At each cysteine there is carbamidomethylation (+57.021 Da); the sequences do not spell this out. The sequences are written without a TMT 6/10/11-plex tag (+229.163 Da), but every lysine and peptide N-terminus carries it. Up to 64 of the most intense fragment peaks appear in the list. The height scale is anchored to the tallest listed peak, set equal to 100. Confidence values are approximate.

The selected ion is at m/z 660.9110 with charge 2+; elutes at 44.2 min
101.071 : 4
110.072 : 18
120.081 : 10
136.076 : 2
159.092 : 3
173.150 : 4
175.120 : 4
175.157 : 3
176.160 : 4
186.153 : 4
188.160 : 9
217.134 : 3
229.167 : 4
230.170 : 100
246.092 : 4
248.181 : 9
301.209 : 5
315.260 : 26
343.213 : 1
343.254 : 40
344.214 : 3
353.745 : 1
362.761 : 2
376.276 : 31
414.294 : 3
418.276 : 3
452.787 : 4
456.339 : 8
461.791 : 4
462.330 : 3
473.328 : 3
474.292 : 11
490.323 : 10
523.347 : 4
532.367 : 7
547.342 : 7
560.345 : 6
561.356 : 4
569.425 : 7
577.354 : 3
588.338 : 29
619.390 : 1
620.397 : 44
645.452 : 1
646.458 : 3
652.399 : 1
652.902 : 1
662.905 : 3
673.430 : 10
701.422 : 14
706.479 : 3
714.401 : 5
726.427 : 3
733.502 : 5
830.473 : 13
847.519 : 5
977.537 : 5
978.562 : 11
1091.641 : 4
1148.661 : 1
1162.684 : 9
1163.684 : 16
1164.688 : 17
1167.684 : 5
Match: IMNLPFK
Estimated confidence: secure
Modifications: only the fixed ones | Monoisotopic mass: 1319.8041 Da | Share of listed intensity explained: 58% | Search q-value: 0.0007 | Source protein: RNA-binding protein 12B (RBM12B, Q8IXT5) | Taxon: Homo sapiens | Measured neutral mass: 1319.807 Da
Interpreted peaks:
ion	m/z
immonium F	120.081
tag ion	230.170
a1	315.260
b1	343.254
y1	376.276
b2	474.292
y2	523.347
a3	560.345
b3	588.338
y3	620.397
parent-NH3 2+	652.399
parent-NH3 2+ M+1	652.902
a4	673.430
b4	701.422
y5	847.519
y6	978.562
Apparently also in the isolation window: LLIHQSLAGGIIGVK/3 at m/z 659.76, with b2 456.339, y3 532.367, b3 569.425, y4 645.452, b4 706.479

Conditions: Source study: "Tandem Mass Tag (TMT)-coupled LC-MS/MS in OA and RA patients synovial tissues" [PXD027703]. Organism(s): Homo sapiens. Recorded for this sample: run type: fraction series; material: synovial tissue; mixed groups: rheumatoid arthritis pools and osteoarthritis pools; extract: high pH reversed-phase peptide fraction. Cleaved with trypsin. Acquisition: HCD on Q Exactive.